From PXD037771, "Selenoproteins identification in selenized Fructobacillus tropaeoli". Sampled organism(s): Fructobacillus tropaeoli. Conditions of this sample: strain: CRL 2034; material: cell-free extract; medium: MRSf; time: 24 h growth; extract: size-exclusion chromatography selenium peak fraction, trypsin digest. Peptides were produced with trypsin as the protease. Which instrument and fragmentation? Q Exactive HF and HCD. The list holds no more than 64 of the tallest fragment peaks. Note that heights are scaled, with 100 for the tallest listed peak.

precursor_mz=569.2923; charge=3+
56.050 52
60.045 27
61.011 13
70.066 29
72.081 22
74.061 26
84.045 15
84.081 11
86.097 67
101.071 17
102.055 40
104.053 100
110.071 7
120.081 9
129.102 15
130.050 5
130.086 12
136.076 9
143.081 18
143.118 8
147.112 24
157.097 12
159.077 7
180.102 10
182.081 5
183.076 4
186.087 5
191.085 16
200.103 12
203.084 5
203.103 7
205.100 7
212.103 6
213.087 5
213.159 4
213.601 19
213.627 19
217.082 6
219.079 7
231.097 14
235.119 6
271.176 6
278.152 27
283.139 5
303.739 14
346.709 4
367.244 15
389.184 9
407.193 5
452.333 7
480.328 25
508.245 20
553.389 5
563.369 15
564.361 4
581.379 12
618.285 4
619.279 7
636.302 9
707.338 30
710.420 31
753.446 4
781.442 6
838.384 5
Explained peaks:
60.045: S immonium
70.066: P immonium
74.061: y1^2
84.045: E-18 immonium
84.081: K-17 immonium
86.097: L/I immonium
101.071: Q immonium
102.055: E immonium
104.053: M immonium
129.102: y1-18
130.086: y1-17
147.112: y1
159.077: AS internal
191.085: SM-28 internal
200.103: AQ internal
203.084: MA internal
203.103: TE-28 internal
213.087: TE-18 internal
219.079: SM internal
231.097: TE internal
278.152: y2
346.709: b6-18^2
367.244: b3
389.184: y3-18
407.193: y3
452.333: a4
480.328: b4
508.245: y4
563.369: b5-18
581.379: b5
618.285: y5-18
619.279: y5-17
636.302: y5
707.338: y6
710.420: b6
781.442: b7
838.384: y7
Best match: RPIITEASMAQTEMK, probability 0.99
Modifications: none
Monoisotopic mass: 1704.8539 Da
Matched intensity: 71%
Bond coverage: 12 of 14
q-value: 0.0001
Protein: Large ribosomal subunit protein uL23 (rplW, A0A3F3HBM4)
Residues: 9-23
Observed mass: 1704.855 Da
Stretches of unproven order: R1-I3